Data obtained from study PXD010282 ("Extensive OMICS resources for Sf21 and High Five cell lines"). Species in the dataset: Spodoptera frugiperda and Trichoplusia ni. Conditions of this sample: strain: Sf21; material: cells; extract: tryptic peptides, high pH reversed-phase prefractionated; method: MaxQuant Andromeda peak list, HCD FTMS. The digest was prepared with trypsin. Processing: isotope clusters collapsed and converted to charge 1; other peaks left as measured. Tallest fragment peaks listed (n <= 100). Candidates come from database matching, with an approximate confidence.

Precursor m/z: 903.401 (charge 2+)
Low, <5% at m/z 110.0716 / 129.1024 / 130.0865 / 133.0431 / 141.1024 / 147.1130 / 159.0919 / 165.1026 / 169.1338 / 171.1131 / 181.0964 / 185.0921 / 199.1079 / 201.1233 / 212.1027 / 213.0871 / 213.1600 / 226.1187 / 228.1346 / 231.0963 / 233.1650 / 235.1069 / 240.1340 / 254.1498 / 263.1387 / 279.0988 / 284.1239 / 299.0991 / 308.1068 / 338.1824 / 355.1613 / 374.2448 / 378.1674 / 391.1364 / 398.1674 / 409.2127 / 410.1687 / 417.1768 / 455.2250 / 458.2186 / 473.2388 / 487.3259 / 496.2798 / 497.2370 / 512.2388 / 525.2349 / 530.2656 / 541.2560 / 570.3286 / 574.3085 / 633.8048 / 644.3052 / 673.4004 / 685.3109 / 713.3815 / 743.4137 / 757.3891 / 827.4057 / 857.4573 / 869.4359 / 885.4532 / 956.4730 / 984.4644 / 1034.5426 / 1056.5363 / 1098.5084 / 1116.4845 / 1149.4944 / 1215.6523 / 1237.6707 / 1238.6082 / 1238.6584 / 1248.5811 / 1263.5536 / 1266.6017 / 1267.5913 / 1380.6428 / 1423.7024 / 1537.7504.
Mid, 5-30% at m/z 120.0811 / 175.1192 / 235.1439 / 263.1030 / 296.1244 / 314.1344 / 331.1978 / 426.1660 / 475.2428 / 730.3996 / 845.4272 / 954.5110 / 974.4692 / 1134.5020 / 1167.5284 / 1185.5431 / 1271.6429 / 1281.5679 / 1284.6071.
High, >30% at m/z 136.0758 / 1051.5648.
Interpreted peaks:
m/z 175.1192: y1
m/z 338.1824: y2
m/z 475.2428: y3
m/z 574.3085: y4
m/z 730.3996: y6
m/z 845.4272: y7
m/z 974.4692: y8
m/z 1134.5020: y9
m/z 1281.5679: y10
m/z 1380.6428: y11
m/z 263.1030: b2
m/z 426.1660: b3
m/z 525.2349: b4
m/z 458.2186: y3-NH3
m/z 1116.4845: y9-H2O
m/z 1263.5536: y10-H2O
m/z 235.1069: a2
m/z 398.1674: a3
m/z 497.2370: a4
m/z 378.1674: DYV internal
m/z 110.0716: Imm-H
m/z 120.0811: Imm-F
m/z 133.0431: Imm-C(cam)
m/z 136.0758: Imm-Y
Peptide: FDYVFC[+57.0215]EN[+0.9840]GVVHYR (confident, 99%)
Chemical formula: C83H112N20O24S | Intensity explained: 40% | Bond coverage: 11 of 13 | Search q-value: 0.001